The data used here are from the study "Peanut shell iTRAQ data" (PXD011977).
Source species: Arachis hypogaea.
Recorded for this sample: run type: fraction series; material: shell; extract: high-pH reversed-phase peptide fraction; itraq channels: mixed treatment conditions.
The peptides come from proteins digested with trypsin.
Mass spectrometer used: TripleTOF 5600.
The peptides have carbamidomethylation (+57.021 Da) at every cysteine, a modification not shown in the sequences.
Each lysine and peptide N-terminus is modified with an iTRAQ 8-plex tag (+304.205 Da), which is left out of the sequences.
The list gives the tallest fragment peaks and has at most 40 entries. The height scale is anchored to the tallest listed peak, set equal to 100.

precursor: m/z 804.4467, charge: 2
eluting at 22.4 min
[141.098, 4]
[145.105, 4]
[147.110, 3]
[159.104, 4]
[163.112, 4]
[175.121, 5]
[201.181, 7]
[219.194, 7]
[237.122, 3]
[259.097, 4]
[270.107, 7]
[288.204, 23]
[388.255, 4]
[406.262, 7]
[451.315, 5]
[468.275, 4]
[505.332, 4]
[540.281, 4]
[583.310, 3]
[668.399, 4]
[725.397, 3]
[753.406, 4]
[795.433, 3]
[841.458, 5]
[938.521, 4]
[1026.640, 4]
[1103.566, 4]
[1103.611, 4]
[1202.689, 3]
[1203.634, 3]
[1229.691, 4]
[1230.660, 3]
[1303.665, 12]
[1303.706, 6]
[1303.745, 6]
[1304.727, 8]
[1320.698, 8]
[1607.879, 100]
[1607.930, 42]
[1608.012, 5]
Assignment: TVYVGNLPGDIR
Probability: 0.99
Molecular formula: C65[13C]7H118N19[15N]O21 | Backbone bonds with an ion: 7 of 11 | Precursor neutral mass: 1606.879 Da | Order not fixed by the main ion series: G5-N6, L7-D10
Labelled peaks:
| m/z | ion |
|---|---|
| 175.121 | y1 |
| 288.204 | y2 |
| 841.458 | y8 |
| 1103.566 | y10 |
| 406.262 | b1 |
| 505.332 | b2 |
| 668.399 | b3 |
| 938.521 | b6 |
| 1320.698 | b10 |
| 540.281 | y5-NH3 |
| 1303.665 | b10-NH3 |
| 270.107 | int PGD |